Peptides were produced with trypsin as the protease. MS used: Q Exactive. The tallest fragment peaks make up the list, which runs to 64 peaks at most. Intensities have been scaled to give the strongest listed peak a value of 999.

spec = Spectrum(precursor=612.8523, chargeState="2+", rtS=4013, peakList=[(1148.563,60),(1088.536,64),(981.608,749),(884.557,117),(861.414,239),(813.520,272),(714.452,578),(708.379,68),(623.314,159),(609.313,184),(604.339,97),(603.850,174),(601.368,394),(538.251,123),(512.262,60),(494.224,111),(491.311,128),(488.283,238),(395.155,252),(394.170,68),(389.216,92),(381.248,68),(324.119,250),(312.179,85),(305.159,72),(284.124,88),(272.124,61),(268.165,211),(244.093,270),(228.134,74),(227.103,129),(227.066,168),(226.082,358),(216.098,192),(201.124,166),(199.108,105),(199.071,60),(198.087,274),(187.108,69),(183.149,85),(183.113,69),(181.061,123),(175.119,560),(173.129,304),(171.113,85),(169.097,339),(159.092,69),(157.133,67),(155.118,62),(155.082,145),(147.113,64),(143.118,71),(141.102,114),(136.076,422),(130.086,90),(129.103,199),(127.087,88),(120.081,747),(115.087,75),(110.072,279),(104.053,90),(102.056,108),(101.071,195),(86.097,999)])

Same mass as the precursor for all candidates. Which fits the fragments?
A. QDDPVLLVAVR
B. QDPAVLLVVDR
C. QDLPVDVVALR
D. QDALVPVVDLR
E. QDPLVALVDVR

B, i.e. QDPAVLLVVDR.

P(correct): 0.99
Fragment annotation: 86.097 immonium L/I; 101.071 a1; 141.102 internal PA-CO; 143.118 internal AV-CO; 169.097 internal PA; 171.113 internal AV; 175.119 y1; 216.098 a2; 226.082 b2-H2O; 227.066 b2-NH3; 244.093 b2; 268.165 internal PAV; 284.124 internal DPA; 324.119 b3-NH3; 381.248 internal PAVL; 389.216 y3; 394.170 b4-H2O; 395.155 b4-NH3; 488.283 y4; 491.311 y9^2+; 494.224 b5-NH3; 601.368 y5; 603.850 prec-H2O^2+; 604.339 prec-NH3^2+; 714.452 y6; 813.520 y7; 884.557 y8; 981.608 y9